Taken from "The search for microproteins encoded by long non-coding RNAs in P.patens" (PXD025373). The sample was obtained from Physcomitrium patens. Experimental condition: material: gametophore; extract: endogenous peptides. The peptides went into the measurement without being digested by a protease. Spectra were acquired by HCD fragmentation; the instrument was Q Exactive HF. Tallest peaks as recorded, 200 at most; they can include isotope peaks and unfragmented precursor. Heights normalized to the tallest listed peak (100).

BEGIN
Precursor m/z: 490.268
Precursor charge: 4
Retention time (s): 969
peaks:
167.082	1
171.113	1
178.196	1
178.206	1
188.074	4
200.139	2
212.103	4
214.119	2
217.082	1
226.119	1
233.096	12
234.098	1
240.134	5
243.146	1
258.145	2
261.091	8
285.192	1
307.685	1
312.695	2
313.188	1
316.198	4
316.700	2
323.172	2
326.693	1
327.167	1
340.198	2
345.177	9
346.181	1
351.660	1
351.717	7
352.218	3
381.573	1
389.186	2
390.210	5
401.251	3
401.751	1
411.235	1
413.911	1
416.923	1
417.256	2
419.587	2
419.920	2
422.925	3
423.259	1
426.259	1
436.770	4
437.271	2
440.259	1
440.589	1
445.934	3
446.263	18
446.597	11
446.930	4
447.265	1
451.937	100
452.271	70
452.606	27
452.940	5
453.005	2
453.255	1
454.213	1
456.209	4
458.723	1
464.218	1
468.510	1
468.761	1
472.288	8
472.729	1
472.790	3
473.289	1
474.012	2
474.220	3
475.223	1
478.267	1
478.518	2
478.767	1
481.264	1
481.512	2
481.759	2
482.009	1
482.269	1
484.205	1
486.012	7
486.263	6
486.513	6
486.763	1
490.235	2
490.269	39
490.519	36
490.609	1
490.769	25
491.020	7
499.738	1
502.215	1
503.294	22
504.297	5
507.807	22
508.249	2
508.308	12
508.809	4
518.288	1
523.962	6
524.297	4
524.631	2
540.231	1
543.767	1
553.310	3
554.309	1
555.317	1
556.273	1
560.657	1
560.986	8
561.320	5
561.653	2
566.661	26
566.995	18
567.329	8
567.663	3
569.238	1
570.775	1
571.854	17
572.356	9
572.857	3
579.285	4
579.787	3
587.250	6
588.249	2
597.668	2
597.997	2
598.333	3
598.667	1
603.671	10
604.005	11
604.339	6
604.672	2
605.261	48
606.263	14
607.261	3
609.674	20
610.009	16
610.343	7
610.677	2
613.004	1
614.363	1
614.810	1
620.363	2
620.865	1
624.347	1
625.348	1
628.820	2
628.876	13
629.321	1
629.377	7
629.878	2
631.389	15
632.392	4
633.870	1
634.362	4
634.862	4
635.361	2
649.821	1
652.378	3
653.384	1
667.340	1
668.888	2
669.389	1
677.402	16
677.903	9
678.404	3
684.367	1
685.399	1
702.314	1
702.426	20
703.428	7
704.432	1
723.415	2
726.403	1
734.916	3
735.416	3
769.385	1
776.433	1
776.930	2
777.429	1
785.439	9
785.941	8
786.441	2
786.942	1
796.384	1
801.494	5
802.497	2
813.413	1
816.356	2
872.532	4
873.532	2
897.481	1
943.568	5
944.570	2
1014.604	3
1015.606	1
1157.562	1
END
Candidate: MEKTDPNKAAAVAKLRQS, 0.99
PTMs: none | Elemental formula: C82H144N26O27S | Calculated monoisotopic mass: 1957.0415 Da | Protein's organism: Physcomitrium patens | Measured neutral mass: 1957.043 Da | Residues whose order the peaks leave open: R16-S18
Fragment annotation: 390.210 -> y(3); 503.294 -> y(4); 631.389 -> y(5); 316.198 -> y(5)^2+; 702.426 -> y(6); 351.717 -> y(6)^2+; 801.494 -> y(7); 401.251 -> y(7)^2+; 872.532 -> y(8); 436.770 -> y(8)^2+; 943.568 -> y(9); 472.288 -> y(9)^2+; 1014.604 -> y(10); 507.807 -> y(10)^2+; 571.854 -> y(11)^2+; 381.573 -> y(11)^3+; 628.876 -> y(12)^2+; 419.587 -> y(12)^3+; 677.402 -> y(13)^2+; 451.937 -> y(13)^3+; 734.916 -> y(14)^2+; 785.439 -> y(15)^2+; 523.962 -> y(15)^3+; 566.661 -> y(16)^3+; 609.674 -> y(17)^3+; 261.091 -> b(2); 389.186 -> b(3); 605.261 -> b(5); 702.314 -> b(6); 351.660 -> b(6)^2+; 816.356 -> b(7); 472.729 -> b(8)^2+; 508.249 -> b(9)^2+; 543.767 -> b(10)^2+; 1157.562 -> b(11); 579.285 -> b(11)^2+; 628.820 -> b(12)^2+; 217.082 -> y(2)-17; 486.263 -> y(4)-17; 243.146 -> y(4)-18^2+; 614.363 -> y(5)-17; 307.685 -> y(5)-17^2+; 685.399 -> y(6)-17; 620.363 -> y(12)-17^2+; 668.888 -> y(13)-17^2+; 726.403 -> y(14)-17^2+; 776.433 -> y(15)-18^2+; 776.930 -> y(15)-17^2+; 587.250 -> b(5)-18; 464.218 -> b(8)-17^2+; 499.738 -> b(9)-17^2+; 570.775 -> b(11)-17^2+; 233.096 -> a(2); 486.012 -> p-17^4+; 490.269 -> p^4+; 171.113 -> AV internal; 200.139 -> KA internal; 212.103 -> PN internal; 214.119 -> AAA internal; 240.134 -> EK-18 internal; 258.145 -> EK internal; 313.188 -> AAAV internal; 327.167 -> KTD-18 internal; 340.198 -> PNK internal; 345.177 -> KTD internal; 411.235 -> PNKA internal; 474.220 -> EKTD internal; 553.310 -> PNKAAA internal; 234.098 -> a(2) M+1; 316.700 -> y(5)^2+ M+1; 346.181 -> KTD internal M+1; 352.218 -> y(6)^2+ M+1; 401.751 -> y(7)^2+ M+1; 419.920 -> y(12)^3+ M+1; 437.271 -> y(8)^2+ M+1; 452.271 -> y(13)^3+ M+1; 452.606 -> y(13)^3+ M+2; 452.940 -> y(13)^3+ M+3; 472.790 -> y(9)^2+ M+1; 473.289 -> y(9)^2+ M+2; 475.223 -> EKTD internal M+1; 490.519 -> p^4+ M+1; 490.769 -> p^4+ M+2; 491.020 -> p^4+ M+3; 504.297 -> y(4) M+1; 508.308 -> y(10)^2+ M+1; 508.809 -> y(10)^2+ M+2; 524.297 -> y(15)^3+ M+1; 524.631 -> y(15)^3+ M+2; 554.309 -> PNKAAA internal M+1; 566.995 -> y(16)^3+ M+1; 567.329 -> y(16)^3+ M+2; 567.663 -> y(16)^3+ M+3; 572.356 -> y(11)^2+ M+1; 572.857 -> y(11)^2+ M+2; 579.787 -> b(11)^2+ M+1; 588.249 -> b(5)-18 M+1; 606.263 -> b(5) M+1; 607.261 -> b(5) M+2; 610.009 -> y(17)^3+ M+1; 610.343 -> y(17)^3+ M+2; 610.677 -> y(17)^3+ M+3; 620.865 -> y(12)-17^2+ M+1; 629.321 -> b(12)^2+ M+1; 629.377 -> y(12)^2+ M+1; 629.878 -> y(12)^2+ M+2; 632.392 -> y(5) M+1; 669.389 -> y(13)-17^2+ M+1; 677.903 -> y(13)^2+ M+1; 678.404 -> y(13)^2+ M+2; 703.428 -> y(6) M+1; 704.432 -> y(6) M+2; 735.416 -> y(14)^2+ M+1; 777.429 -> y(15)-17^2+ M+1; 785.941 -> y(15)^2+ M+1; 786.441 -> y(15)^2+ M+2; 786.942 -> y(15)^2+ M+3; 802.497 -> y(7) M+1; 873.532 -> y(8) M+1; 944.570 -> y(9) M+1; 1015.606 -> y(10) M+1